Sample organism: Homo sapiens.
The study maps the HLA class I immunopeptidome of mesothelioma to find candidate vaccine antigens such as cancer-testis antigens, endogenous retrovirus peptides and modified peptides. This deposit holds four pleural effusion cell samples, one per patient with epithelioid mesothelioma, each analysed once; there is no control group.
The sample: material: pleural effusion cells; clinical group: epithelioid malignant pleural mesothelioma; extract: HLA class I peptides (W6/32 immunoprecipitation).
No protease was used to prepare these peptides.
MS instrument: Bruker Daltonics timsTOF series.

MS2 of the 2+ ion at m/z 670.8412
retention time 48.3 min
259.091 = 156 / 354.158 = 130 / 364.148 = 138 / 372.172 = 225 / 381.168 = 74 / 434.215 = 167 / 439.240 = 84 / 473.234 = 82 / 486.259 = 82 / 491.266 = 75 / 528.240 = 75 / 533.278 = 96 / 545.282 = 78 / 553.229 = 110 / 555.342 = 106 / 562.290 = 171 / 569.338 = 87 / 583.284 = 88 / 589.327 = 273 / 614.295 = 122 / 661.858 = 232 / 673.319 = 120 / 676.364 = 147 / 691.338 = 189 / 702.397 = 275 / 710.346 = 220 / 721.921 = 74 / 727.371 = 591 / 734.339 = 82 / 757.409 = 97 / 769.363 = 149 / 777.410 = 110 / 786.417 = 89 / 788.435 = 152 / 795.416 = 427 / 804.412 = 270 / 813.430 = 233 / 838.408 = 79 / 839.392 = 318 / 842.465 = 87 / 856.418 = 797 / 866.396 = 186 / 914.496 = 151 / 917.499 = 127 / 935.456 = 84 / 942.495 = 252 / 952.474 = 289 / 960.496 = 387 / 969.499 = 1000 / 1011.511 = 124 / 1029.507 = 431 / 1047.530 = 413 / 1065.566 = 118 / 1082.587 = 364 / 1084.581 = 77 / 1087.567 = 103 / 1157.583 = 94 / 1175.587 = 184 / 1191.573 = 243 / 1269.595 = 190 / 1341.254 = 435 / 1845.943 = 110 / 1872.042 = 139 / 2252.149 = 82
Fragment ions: 381.168 -> y3+ +SQF; 528.240 -> y4+ +F; 727.371 -> y6+ +KA; 856.418 -> y7+ +E; 969.499 -> y8+ +L; 1082.587 -> y9+ +I; 259.091 -> b2+ +EE; 372.172 -> b3+ +I; 614.295 -> b5+ +LE; 813.430 -> b7+ +KA; 960.496 -> b8+ +F; 1047.530 -> b9+ +S; 1175.587 -> b10+ +Q; 364.148 -> y3-NH3+; 710.346 -> y6-NH3+; 838.408 -> y7-H2O+; 839.392 -> y7-NH3+; 952.474 -> y8-NH3+; 1065.566 -> y9-NH3+; 533.278 -> y9-NH3++; 354.158 -> b3-H2O+; 795.416 -> b7-H2O+; 942.495 -> b8-H2O+; 1029.507 -> b9-H2O+; 1157.583 -> b10-H2O+
Best hit: EEILEKAFSQF - 0.99
PTMs: none
Elemental formula: C62H93N13O20
Monoisotopic mass: 1339.6660 Da
Bonds covered: 8 of 10
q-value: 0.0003
Measured neutral mass: 1339.668 Da